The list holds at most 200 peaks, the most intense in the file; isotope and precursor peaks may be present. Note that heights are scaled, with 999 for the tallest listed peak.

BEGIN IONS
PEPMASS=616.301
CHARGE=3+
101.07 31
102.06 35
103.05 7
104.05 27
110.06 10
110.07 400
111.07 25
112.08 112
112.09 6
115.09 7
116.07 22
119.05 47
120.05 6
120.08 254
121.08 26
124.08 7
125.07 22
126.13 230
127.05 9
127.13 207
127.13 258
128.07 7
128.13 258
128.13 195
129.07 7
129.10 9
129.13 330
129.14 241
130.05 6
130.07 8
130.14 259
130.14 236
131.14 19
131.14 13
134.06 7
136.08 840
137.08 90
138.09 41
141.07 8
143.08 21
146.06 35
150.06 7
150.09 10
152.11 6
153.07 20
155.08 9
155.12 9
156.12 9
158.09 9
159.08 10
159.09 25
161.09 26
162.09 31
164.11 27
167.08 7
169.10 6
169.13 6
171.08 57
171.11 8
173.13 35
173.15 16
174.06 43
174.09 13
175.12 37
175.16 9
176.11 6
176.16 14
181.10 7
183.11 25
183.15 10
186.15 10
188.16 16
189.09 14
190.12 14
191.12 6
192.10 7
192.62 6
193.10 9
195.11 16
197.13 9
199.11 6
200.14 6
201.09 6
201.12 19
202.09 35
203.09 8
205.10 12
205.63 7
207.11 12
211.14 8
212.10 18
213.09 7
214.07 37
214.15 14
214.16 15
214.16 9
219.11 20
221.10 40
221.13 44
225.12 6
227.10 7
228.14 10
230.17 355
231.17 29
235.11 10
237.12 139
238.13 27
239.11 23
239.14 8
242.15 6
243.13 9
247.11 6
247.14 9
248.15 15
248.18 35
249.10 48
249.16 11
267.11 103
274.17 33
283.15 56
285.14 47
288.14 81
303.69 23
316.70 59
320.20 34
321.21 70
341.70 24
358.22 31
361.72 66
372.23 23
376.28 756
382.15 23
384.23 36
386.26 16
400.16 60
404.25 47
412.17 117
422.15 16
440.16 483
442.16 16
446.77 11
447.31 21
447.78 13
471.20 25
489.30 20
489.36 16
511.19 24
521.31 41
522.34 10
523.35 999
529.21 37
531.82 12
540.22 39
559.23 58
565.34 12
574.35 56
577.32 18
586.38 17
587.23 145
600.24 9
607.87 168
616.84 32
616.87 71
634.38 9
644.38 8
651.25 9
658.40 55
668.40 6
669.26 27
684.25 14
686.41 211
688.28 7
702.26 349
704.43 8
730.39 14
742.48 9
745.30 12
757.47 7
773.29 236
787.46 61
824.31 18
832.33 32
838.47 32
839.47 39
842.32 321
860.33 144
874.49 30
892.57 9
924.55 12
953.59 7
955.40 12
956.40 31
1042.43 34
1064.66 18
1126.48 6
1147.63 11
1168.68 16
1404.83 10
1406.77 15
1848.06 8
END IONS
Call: (+42.01)-MEHFDASLSTYFK(+229.16)
Assignment confidence: 0.99
Alternatives: none in contention
Bonds covered: 11 of 12
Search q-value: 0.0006
Peak identities: immonium E = 102.06 | immonium M = 104.05 | immonium H = 110.07 | immonium H 13C = 111.07 | immonium F = 120.08 | immonium F 13C = 121.08 | tag reporter = 126.13 | tag reporter = 127.13 | tag reporter = 127.13 | tag reporter = 128.13 | tag reporter = 128.13 | tag reporter = 129.13 | tag reporter = 129.14 | tag reporter = 130.14 | tag reporter = 130.14 | tag reporter = 131.14 | tag reporter = 131.14 | immonium Y = 136.08 | immonium Y 13C = 137.08 | internal-AS-H2O = 141.07 | a1 = 146.06 | internal-AS = 159.08 | internal-ST-CO = 161.09 | internal-ST-H2O = 171.08 | internal-SL-CO = 173.13 | b1 = 174.06 | internal-SL-H2O = 183.11 | internal-ST = 189.09 | internal-SL = 201.12 | whole tag = 230.17 | whole tag 13C = 231.17 | internal-EH-CO = 239.11 | internal-EH-H2O = 249.10 | internal-EH = 267.11 | internal-HF = 285.14 | y1 = 376.28 | internal-HFD = 400.16 | a3 = 412.17 | b3-H2O = 422.15 | b3 = 440.16 | internal-HFDA = 471.20 | y2 = 523.35 | internal-EHFD = 529.21 | a4 = 559.23 | b4 = 587.23 | y3-H2O = 668.40 | b5-H2O = 684.25 | y3 = 686.41 | b5 = 702.26 | a6 = 745.30 | b6 = 773.29 | y4 = 787.46 | a7 = 832.33 | b7-H2O = 842.32 | b7 = 860.33 | y5 = 874.49 | b8-H2O = 955.40 | b9-H2O = 1042.43

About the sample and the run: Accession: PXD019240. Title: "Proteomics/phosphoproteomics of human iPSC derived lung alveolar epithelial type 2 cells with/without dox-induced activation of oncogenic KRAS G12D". Organism(s): Homo sapiens. Conditions of this sample: strain: iPSC line with NKX2-1 GFP and SFTPC tdTomato reporters; material: iPSC-derived alveolar epithelial type 2 cells; genotype: doxycycline-inducible KRAS G12D in AAVS1; extract: whole proteome; tmt mix: doxycycline vs vehicle. Proteolysis was carried out with trypsin. The instrument used was Q Exactive HF-X. The peak lists were processed by MaxQuant, which moves fragments of known charge to their 1+ m/z.